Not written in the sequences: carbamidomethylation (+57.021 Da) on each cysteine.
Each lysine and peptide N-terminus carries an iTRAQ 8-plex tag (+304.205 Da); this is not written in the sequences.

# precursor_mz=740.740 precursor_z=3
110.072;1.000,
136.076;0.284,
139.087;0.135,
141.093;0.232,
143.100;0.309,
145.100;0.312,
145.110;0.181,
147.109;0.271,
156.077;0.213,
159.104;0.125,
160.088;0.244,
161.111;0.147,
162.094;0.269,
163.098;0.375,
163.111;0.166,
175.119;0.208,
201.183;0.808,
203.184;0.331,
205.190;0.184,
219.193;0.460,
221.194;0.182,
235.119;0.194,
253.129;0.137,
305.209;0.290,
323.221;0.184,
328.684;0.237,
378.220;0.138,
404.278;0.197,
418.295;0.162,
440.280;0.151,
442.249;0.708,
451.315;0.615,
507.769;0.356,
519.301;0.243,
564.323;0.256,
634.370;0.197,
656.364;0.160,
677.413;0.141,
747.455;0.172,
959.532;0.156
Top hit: VDHVQMIVLDEADK
Confidence in the match: firm, 99%
Competing matches: n/a
Modifications: only the fixed ones
Monoisotopic mass: 2219.2081 Da
Matched intensity: 35%
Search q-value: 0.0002
From protein: Probable ATP-dependent RNA helicase DDX6 (DDX6, P26196)
Protein positions: 237-250
Taxon: Homo sapiens
Observed mass: 2219.198 Da
Assignments: {"451.315": "y1", "404.278": "b1", "519.301": "b2", "656.364": "b3", "328.684": "b3(2+)", "378.220": "b4(2+)", "442.249": "b5(2+)", "507.769": "b6(2+)", "110.072": "immonium H", "305.209": "whole tag"}

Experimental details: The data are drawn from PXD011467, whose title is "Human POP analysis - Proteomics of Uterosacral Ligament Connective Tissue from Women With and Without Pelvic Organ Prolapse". Material from Homo sapiens was analysed. Sample details: material: uterosacral ligament connective tissue. The digest was prepared with trypsin. Recorded on Q Exactive.